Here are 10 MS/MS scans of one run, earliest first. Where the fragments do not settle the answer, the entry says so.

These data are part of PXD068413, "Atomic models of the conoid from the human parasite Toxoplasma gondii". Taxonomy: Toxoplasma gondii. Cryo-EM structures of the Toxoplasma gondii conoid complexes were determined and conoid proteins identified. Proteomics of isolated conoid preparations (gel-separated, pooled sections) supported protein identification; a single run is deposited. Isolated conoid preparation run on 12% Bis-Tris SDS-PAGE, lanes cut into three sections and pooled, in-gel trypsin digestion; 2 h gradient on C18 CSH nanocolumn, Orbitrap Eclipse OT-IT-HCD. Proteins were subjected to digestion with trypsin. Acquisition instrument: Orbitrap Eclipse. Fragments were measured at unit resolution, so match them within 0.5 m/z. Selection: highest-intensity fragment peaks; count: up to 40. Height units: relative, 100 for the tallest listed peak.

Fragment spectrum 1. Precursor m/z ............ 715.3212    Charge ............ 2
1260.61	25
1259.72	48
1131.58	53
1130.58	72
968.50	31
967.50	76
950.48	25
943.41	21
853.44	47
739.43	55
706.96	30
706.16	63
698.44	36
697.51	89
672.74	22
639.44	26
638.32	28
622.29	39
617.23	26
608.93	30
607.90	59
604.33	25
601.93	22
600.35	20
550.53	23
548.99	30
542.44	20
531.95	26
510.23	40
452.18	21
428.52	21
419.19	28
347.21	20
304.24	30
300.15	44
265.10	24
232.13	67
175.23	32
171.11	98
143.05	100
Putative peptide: AVEYNNTQYN[+0.9840]GR
Conf.: very strong, 99%
Competing matches: none found
Precursor error: +0.6 ppm; Matched intensity: 58%; Source protein: RNA recognition motif-containing protein (TGME49_291930, A0A125YWS3); Taxon: Toxoplasma gondii
Assignments: a2 143.05, b2 171.11, y1 175.23, y2 232.13, b3 300.15, y3 347.21, y4 510.23, y5 638.32, p-H2O²⁺ 706.16, y6 739.43, y7 853.44, y8-NH3 950.48, y8 967.50, y8 iso1 968.50, y9 1130.58, y9 iso1 1131.58, y10 1259.72, y10 iso1 1260.61

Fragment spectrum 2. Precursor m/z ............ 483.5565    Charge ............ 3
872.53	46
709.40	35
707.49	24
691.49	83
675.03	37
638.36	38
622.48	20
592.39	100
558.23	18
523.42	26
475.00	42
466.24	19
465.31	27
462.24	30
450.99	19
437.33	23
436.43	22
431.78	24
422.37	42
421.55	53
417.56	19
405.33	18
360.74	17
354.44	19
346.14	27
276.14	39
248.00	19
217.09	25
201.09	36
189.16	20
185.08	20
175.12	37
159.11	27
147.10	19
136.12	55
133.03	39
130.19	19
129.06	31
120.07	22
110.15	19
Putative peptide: VSEEMYADGYRK at M+1
Conf.: very strong, 99%
Competing matches: none found
Matched intensity: 31%; Source protein: Methyltransferase, putative (TGME49_310070, A0A125YVY6); Taxon: Toxoplasma gondii
Assignments: y1-H2O 129.06, immonium Y 136.12, y1 147.10, a2 159.11, y10³⁺ 421.55, y4 523.42, y10-H2O²⁺ 622.48, y5 638.36, y11²⁺ 675.03, y6 709.40, y7 872.53

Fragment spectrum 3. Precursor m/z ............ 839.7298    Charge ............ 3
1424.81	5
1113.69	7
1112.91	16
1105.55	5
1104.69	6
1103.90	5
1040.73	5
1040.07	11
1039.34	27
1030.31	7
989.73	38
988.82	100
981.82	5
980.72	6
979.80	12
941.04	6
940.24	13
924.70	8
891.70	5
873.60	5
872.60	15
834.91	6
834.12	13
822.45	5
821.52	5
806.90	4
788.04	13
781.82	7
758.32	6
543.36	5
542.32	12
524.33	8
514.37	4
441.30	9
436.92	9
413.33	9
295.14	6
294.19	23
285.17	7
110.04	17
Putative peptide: VGHFTPPGYHYNC[+57.0215]N[+0.9840]NRPSTAVK
Conf.: moderate, 75%
Competing matches: VGHFTPPGYHYNC[+57.0215]NN[+0.9840]RPSTAVK (very weak, 10%); another sequence or form (very weak, 15%)
Source protein: Uncharacterized protein (TGME49_265370, A0A125YGW2); Taxon: Toxoplasma gondii
Assignments, assuming the first: immonium H 110.04, b3 294.19, a4 413.33, y8²⁺ 436.92, b4 441.30, a5 514.37, b5-H2O 524.33, b5 542.32, b5 iso1 543.36, y20³⁺ 788.04, y21³⁺ 806.90, p-H2O³⁺ 834.12, y8 872.60, y8 iso1 873.60, y15²⁺ 891.70, y16²⁺ 940.24, y17-H2O²⁺ 979.80, y17²⁺ 988.82, y18²⁺ 1039.34, y19²⁺ 1112.91, y12 1424.81

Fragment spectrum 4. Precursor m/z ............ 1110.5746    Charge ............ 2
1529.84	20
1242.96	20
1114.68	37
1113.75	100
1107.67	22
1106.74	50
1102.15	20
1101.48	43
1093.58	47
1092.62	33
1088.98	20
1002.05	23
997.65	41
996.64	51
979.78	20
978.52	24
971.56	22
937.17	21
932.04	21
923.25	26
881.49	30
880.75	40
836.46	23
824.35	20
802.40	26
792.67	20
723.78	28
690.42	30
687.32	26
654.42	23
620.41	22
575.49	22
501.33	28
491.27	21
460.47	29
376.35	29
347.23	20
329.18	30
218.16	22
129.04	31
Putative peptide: VKFTVDC[+57.0215]QKPVDDNIIEAK at M+1
Conf.: very strong, 99%
Competing matches: none found
Matched intensity: 57%; Source protein: Large ribosomal subunit protein eL22 (TGRH88_031200, A0A7J6K8Z6); Taxon: Toxoplasma gondii
Assignments: y1-H2O 129.04, y2 218.16, y3-H2O 329.18, y3 or a3 347.23, y4 460.47, b5 575.49, y6 687.32, b6 690.42, y7 802.40, b15²⁺ 880.75, y16²⁺ 923.25, b16²⁺ 937.17, b8 978.52, y17²⁺ 996.64, p-H2O²⁺ 1101.48, b9 1106.74, b9 iso1 1107.67, y10 1113.75, y10 iso1 1114.68, y13 1529.84

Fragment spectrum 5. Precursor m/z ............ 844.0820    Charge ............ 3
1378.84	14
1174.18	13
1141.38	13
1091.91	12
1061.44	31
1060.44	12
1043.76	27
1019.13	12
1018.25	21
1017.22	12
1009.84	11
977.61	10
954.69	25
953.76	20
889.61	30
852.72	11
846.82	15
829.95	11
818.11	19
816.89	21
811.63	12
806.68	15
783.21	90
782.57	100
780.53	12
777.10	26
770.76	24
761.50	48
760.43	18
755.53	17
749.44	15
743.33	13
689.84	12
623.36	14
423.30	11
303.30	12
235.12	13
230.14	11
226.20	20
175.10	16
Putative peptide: LAPQSSLEKEYSSTTM[+15.9949]HSIFTR at M+1
Conf.: strong, 90%
Competing matches: none found
Matched intensity: 33%; Source protein: Uncharacterized protein (TGME49_253600, S8FDP2); Taxon: Toxoplasma gondii
Assignments: y1 175.10, y3 423.30, y5 623.36, y6-NH3 743.33, y6 760.43, b14²⁺ 761.50, y20³⁺ 782.57, y14²⁺ 852.72, b9 954.69, y17²⁺ 1017.22, y18²⁺ 1060.44

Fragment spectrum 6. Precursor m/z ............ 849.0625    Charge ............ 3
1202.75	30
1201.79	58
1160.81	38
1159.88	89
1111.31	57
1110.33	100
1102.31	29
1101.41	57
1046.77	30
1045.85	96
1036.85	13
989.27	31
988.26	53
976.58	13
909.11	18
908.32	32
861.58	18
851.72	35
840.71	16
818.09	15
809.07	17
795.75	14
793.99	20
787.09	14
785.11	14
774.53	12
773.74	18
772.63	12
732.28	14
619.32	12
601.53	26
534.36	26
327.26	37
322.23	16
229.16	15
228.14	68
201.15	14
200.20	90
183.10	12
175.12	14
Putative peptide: NLVEN[+0.9840]C[+57.0215]LDEQQPKDELSVEER
Conf.: weak, 50%
Competing matches: NLVENC[+57.0215]LDEQ[+0.9840]QPKDELSVEER (very weak, 25%); NLVENC[+57.0215]LDEQQ[+0.9840]PKDELSVEER (very weak, 20%)
Source protein: 14-3-3 protein (TGME49_263090, A0A125YLJ4); Taxon: Toxoplasma gondii
Assignments, assuming the first: y1 175.12, a2 200.20, b2 228.14, b3 327.26, y10²⁺ 601.53, y5 619.32, y6 732.28, y19³⁺ 773.74, y13-H2O²⁺ or b13²⁺ 785.11, y13²⁺ 793.99, y14²⁺ 851.72, y7 861.58, y15²⁺ 908.32, y8 976.58, y16²⁺ 988.26, y17²⁺ 1045.85, y18²⁺ 1110.33, y19²⁺ 1159.88, y10 1201.79, y10 iso1 1202.75

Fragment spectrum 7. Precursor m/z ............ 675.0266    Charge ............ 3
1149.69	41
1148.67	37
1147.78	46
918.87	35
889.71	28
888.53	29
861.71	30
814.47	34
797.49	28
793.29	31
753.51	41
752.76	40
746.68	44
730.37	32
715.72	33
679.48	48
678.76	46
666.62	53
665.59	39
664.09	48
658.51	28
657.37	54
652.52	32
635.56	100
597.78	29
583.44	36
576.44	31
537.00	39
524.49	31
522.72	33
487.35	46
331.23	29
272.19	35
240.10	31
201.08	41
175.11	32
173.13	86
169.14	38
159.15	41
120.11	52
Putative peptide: VSANFFSPEQSLIAQQKK at M+1
Conf.: weak, 60%
Competing matches: another sequence or form (weak, 40%)
Assignments: immonium F 120.11, a2 159.15, b2-H2O 169.14, y9²⁺ 522.72, b11²⁺ 597.78, y11²⁺ 635.56, y12²⁺ 678.76, b14²⁺ 746.68, y13²⁺ 752.76, b7 753.51, y16²⁺ 918.87

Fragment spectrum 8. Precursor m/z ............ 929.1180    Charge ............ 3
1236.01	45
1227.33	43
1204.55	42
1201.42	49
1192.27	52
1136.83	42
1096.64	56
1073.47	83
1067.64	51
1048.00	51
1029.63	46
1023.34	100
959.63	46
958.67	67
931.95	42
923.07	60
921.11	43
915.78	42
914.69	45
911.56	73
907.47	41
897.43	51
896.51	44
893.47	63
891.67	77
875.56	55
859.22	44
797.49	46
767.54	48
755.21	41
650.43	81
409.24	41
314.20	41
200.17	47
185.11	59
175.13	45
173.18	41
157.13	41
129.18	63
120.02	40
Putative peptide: LAEAQQVEAQLSKEETDM[+15.9949]SATVSFR at M+1
Conf.: very strong, 99%
Competing matches: none found
Matched intensity: 34%; Source protein: NUP210 Ig-like domain-containing protein (TGME49_297745, S8GJZ6); Taxon: Toxoplasma gondii
Assignments: immonium F 120.02, a2 or y1-H2O 157.13, y1 175.13, b2 185.11, b3 314.20, y3 409.24, y7 767.54, y15²⁺ 859.22, y8 914.69, y17²⁺ 958.67, y18²⁺ 1023.34, y9 1029.63, y20²⁺ 1136.83, y22²⁺ 1236.01

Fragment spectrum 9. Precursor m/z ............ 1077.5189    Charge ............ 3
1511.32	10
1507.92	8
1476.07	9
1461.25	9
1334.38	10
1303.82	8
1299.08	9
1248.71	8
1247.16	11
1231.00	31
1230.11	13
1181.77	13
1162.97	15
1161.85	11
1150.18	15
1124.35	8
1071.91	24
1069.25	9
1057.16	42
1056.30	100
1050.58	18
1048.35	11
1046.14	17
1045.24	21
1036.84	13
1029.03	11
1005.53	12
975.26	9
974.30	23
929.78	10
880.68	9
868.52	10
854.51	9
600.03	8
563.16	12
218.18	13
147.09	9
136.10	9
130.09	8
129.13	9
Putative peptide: YM[+15.9949]HDAHHLLQLFGSVRPVEDGTFSEEAK at M+1
Conf.: strong, 90%
Competing matches: none found
Matched intensity: 27%; Source protein: Proteophosphoglycan ppg4, related (TGME49_224540, S8F0G0); Taxon: Toxoplasma gondii
Assignments: y1-H2O 129.13, immonium Y 136.10, y1 147.09, y2 218.18, b4 or y5 563.16, y16²⁺ 854.51, y8 868.52, y19²⁺ 1048.35, b18-H2O²⁺ 1050.58, b19²⁺ 1124.35, y21²⁺ 1161.85, b20²⁺ 1181.77, y22²⁺ 1230.11, y23²⁺ 1299.08, y24²⁺ or b23²⁺ 1334.38

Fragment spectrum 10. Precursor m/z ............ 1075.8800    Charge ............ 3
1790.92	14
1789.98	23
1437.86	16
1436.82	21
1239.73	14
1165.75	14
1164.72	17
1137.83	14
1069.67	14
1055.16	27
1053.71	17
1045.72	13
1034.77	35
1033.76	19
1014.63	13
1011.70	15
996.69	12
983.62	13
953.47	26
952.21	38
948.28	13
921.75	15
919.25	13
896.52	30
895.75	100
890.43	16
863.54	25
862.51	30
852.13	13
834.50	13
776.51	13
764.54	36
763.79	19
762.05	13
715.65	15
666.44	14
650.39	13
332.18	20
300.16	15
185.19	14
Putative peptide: LVQNFESEVLYIPGSPNVSHSYVAYVGQK at M+1
Conf.: weak, 45%
Competing matches: LVQN[+0.9840]FESEVLYIPGSPNVSHSYVAYVGQK (very weak, 10%); another sequence or form (weak, 45%)
Assignments, assuming the first: a2 185.19, y3 332.18, y7 764.54, y17²⁺ 895.75, y18²⁺ 952.21, y9-H2O 996.69, y9 1014.63, y19²⁺ 1033.76, p-H2O³⁺ 1069.67, y17 1789.98, y17 iso1 1790.92